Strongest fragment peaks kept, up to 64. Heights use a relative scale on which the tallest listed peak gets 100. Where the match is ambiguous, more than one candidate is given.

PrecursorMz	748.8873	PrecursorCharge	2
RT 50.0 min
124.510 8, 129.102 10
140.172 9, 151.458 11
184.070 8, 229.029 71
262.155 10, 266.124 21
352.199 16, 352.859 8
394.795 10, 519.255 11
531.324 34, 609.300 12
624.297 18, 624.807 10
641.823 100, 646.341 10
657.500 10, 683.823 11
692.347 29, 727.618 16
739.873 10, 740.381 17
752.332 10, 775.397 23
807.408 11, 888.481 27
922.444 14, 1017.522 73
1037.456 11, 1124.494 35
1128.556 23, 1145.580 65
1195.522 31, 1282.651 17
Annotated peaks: 262.155 (y2 +SR), 531.324 (y5 +LGV), 775.397 (y7 +ED), 888.481 (y8 +L), 1017.522 (y9 +E), 1145.580 (y10 +Q), 1282.651 (y11 +H), 641.823 (y11 2+), 692.347 (y12 2+ +T), 352.199 (b3 +ITH), 609.300 (b5 +QE), 1128.556 (y10-NH3), 740.381 (parent-NH3 2+), 266.124 (internal-HQ)
Best hit: ITHQELEDLGVSR
ID confidence: firm, 99%
PTMs: none; Formula: C63H105N19O23; Monoisotopic mass: 1495.7631 Da; Precursor mass error: -2.0 ppm; Bond coverage: 8 of 12; Species: Homo sapiens; Measured neutral mass: 1495.760 Da; Order not fixed by the main ion series: E7-D8, L9-V11, S12-R13

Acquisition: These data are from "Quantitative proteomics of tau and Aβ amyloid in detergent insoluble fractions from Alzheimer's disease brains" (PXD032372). The biological material was derived from Homo sapiens. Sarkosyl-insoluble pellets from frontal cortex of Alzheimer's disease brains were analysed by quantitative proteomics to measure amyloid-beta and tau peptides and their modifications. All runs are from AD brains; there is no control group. Experimental condition: material: frontal cortex; clinical group: Alzheimer's disease. Proteins were cut into peptides with trypsin. Setup: Orbitrap Eclipse, HCD.